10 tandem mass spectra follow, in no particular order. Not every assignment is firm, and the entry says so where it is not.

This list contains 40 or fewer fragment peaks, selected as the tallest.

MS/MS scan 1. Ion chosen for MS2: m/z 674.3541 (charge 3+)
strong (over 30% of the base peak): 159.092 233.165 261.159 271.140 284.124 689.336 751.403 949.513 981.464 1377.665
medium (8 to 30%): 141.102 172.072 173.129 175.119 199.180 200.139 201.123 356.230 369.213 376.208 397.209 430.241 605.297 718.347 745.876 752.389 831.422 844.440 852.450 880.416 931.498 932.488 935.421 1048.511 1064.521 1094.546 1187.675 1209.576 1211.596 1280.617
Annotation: internal GN 172.072, y1 175.119, a2 233.165, b2 261.159, internal VGN 271.140, internal PAD 284.124, internal LPAD 397.209, y9^2+ 605.297, y11^2+ 689.336, y12^2+ 745.876, y6 880.416, y7 981.464, y8 1094.546, y9 1209.576, y10 1280.617, y11 1377.665
Suggested sequence: LFVGNLPADITEDEFK[Carbamidomethyl]R - outside chance, 30% or LFVGNLPADITED[Carbamidomethyl]EFKR - outside chance, 15% or LFVGNLPADITEDE[Carbamidomethyl]FKR - outside chance, 15% or LFVGNLPADITE[Carbamidomethyl]DEFKR - outside chance, 15%
Localization is not certain.

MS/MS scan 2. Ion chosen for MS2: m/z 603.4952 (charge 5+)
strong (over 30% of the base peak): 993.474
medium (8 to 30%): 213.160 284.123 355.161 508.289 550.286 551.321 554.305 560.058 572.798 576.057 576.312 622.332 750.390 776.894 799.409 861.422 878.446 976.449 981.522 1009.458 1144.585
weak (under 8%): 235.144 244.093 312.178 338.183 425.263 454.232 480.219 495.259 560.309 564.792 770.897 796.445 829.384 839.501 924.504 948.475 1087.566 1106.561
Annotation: y2 312.178, y3 425.263, y6-NH3^2+ 454.232, y4 554.305, y8^2+ 572.798, y9^2+ 622.332, y5 796.445, y13^2+ 799.409, y6 924.504, y7 981.522, y19^2+ 1106.561, y8 1144.585
Suggested sequence: NSSYVHGGLDSNGKPADAVYGQK[Glutaryl]EIHR - uncertain, 40%

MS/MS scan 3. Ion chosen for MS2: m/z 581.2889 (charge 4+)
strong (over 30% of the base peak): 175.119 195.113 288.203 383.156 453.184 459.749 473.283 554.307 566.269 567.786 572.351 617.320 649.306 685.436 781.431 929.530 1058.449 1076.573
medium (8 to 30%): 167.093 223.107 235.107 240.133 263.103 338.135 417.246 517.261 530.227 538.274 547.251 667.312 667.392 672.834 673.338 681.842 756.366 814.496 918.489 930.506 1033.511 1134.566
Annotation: y1 175.119, internal DF-CO 235.107, internal DF 263.103, y2 288.203, b3-NH3 383.156, y3 417.246, y7^2+ 459.749, y8^2+ 517.261, b4-NH3 530.227, b4 547.251, y4 554.307, y9^2+ 567.786, y10^2+ 617.320, y5 667.392, y11-H2O^2+ 672.834, y11-H2O^2+ iso1 673.338, y11^2+ 681.842, b6-H2O 756.366, y6 781.431, y7 918.489, y8 1033.511, y9 1134.566
Suggested sequence: [Carbamidomethyl]-QVDFLNWEVTDHNLHELR - uncertain, 40% or QVD[Carbamidomethyl]FLNWEVTDHNLHELR - outside chance, 25%
Localization is not certain.

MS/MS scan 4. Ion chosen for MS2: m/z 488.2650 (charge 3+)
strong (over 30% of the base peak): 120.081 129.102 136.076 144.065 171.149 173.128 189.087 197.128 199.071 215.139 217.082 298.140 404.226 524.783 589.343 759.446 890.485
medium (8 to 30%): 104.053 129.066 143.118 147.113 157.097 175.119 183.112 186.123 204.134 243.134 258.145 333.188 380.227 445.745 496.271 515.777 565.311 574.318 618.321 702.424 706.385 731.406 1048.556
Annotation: immonium M 104.053, internal VG-CO 129.102, internal VG 157.097, y1 175.119, a2 189.087, b2-H2O 199.071, b2 217.082, internal VGT 258.145, b3-H2O 298.140, y3 333.188, y7^2+ 380.227, y4 404.226, y8^2+ 445.745, y9^2+ 496.271, y10-H2O^2+ 515.777, y10^2+ 524.783, y11-H2O^2+ 565.311, y11^2+ 574.318, y5 589.343, y6 702.424, y7 759.446, y8 890.485, y10 1048.556
Suggested sequence: DTVVGTMGLK[Carbamidomethyl]ATGR - probable, 90%
PTMs: carbamidomethylation on K10
Calculated monoisotopic mass: 1461.7610 Da

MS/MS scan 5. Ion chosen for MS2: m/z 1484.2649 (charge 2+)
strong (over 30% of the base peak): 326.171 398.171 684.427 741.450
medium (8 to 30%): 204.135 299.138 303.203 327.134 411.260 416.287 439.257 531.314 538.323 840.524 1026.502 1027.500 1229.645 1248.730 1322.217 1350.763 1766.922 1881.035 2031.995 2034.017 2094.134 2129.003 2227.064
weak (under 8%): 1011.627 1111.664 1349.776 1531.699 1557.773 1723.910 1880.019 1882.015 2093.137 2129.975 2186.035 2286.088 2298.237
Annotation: -
Suggested sequence: unknown

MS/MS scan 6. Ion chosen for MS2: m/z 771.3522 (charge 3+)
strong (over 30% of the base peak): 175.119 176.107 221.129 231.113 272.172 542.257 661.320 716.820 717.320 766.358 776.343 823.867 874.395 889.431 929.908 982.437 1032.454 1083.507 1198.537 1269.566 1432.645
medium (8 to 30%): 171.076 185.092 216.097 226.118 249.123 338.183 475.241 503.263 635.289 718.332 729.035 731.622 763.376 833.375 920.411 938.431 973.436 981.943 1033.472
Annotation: y1 175.119, internal SQ 216.097, a2 221.129, b2-H2O 231.113, b2 249.123, y2 338.183, y3 475.241, y7^2+ 542.257, y9^2+ 635.289, y4 661.320, y10^2+ 716.820, y10^2+ iso1 717.320, y11^2+ 766.358, y5 776.343, y12^2+ 823.867, y13^2+ 874.395, y6 889.431, y14-NH3^2+ 929.908, y14^2+ 938.431, y15-NH3^2+ 973.436, y15^2+ 981.943, y15^2+ iso1 982.437, y16^2+ 1032.454, y7 1083.507, y8 1198.537, y9 1269.566, y10 1432.645
Suggested sequence: FTTSQTDVYADH[Carbamidomethyl]LDWHYR - favoured, 75%

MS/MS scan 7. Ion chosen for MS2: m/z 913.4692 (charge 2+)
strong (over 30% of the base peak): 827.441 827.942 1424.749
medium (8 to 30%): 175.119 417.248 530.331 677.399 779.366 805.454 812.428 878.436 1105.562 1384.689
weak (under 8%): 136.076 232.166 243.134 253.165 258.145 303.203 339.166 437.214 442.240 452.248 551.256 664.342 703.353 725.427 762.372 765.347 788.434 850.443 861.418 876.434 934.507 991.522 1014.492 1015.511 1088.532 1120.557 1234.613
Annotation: immonium Y 136.076, y1 175.119, a2 258.145, b3 442.240, y6 812.428, y14^2+ 827.441, y14^2+ iso1 827.942, b9 1014.492, y8 1088.532, y12 1384.689
Suggested sequence: [Carbamidomethyl]-DIRPGAAFEPTYIYR - outside chance, 30% or D[Carbamidomethyl]IRPGAAFEPTYIYR - outside chance, 10%
Localization is not certain.

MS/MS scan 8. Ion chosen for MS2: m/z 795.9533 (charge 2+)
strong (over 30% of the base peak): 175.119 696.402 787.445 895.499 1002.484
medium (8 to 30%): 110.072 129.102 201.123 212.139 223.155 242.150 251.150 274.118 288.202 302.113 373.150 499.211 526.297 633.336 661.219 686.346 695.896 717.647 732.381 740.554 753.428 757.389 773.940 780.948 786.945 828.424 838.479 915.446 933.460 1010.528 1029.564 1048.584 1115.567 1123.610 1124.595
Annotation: y1 175.119, b2 201.123, y2 288.202, y5-NH3 526.297, y13^2+ 695.896, b6 696.402, b7 753.428, precursor-H2O^2+ 786.945, precursor-NH3^2+ 787.445, y8 838.479, y9 895.499, y10 1010.528, b10 1048.584, y11 1123.610
Suggested sequence: LSPR[Methyl]IDGPPTPASLR - probable, 90%
PTMs: methylation on R4
Calculated monoisotopic mass: 1589.8889 Da

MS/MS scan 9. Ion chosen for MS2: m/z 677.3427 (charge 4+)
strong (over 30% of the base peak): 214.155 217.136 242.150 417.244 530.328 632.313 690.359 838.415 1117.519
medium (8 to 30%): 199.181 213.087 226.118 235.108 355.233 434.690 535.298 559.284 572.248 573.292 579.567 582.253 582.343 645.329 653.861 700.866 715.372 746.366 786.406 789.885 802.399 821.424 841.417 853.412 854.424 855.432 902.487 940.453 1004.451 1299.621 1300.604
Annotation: a2 214.155, b2 242.150, b3 355.233, y3 417.244, y4 530.328, y22^4+ 645.329, y5 690.359, y7 940.453
Suggested sequence: [Carbamidomethyl]-ALIGQEGDPDLKLPDFSYC[Carbamidomethyl]ILER - outside chance, 35%

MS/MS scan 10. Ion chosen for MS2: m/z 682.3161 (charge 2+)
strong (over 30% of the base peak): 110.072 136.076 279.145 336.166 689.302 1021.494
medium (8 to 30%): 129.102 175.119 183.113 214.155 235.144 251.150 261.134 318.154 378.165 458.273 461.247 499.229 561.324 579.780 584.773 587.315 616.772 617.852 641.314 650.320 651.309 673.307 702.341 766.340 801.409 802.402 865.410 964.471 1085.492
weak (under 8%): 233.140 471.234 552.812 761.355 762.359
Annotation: immonium H 110.072, immonium Y 136.076, y1 175.119, a2 251.150, b2-H2O 261.134, b2 279.145, b3-H2O 318.154, b3 336.166, internal YVD 378.165, y4-CH4SO 458.273, a4 471.234, b4 499.229, y5-CH4SO 587.315, precursor-CH4SO^2+ 650.320, y5 651.309, precursor-H2O^2+ 673.307, y6-CH4SO 702.341, y6 766.340, y7-CH4SO 801.409, y7 865.410, y8-CH4SO 964.471, y9-CH4SO 1021.494, y9 1085.492
Suggested sequence: [Formyl]-IHGYVDEVM[Oxidation]TR - probable, 90%
PTMs: formylation on the N-terminus and oxidation on M9
Calculated monoisotopic mass: 1362.6238 Da

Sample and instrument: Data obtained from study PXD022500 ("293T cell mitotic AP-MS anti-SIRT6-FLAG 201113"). Sample organism: Homo sapiens. The study asks how SIRT6 and the anaphase-promoting complex (APC/C) regulate each other during mitosis. HEK293T cells stably expressing FLAG-tagged SIRT6 or an empty vector were arrested in mitosis with paclitaxel, and anti-FLAG immunoprecipitates were analysed by affinity purification mass spectrometry to find SIRT6 interaction partners. The sample: strain: HEK293T; material: cells; treatment: paclitaxel (mitotic arrest); time: mitosis; medium: DMEM with 10% fetal bovine serum; extract: anti-FLAG immunoprecipitation, in-gel digest. Protease: trypsin. Acquisition details: instrument Q Exactive HF, fragmentation HCD.